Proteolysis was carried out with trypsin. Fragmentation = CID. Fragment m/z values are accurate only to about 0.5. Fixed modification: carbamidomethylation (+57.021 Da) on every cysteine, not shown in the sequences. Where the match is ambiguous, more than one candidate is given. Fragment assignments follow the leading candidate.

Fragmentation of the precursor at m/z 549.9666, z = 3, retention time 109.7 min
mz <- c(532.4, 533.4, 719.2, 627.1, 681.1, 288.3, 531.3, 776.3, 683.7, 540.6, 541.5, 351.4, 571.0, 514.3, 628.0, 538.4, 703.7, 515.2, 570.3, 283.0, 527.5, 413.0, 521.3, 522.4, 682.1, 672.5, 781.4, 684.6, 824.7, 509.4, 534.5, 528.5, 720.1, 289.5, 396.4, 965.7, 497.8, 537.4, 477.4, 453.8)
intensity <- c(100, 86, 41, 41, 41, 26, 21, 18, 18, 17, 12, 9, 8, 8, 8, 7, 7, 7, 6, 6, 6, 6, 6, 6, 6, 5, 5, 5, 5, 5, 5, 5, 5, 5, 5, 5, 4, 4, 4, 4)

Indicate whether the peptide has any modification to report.
No, there is none to report.

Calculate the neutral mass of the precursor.
By the relation M = (m/z − 1.00728) × 3, M is 1646.878 Da.

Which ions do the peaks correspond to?
288.3 is y(2) +IR, 540.6 is y(4) +HD, 477.4 is y(8)^2+, 570.3 is y(10)^2+ +SV, 627.1 is y(11)^2+ +I, 683.7 is y(12)^2+ +I, 719.2 is y(13)^2+ +A, 776.3 is y(14)^2+ +N, 396.4 is b(4), 509.4 is b(5) +I, 681.1 is b(13)^2+

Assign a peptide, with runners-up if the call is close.
PNAIISVEGINHDIR
Probability: 0.99
Competing matches: none close

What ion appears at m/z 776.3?
The peak at m/z 776.3 belongs to y(14)^2+, i.e. the last 14 residues (NAIISVEGINHDIR), charge 2+.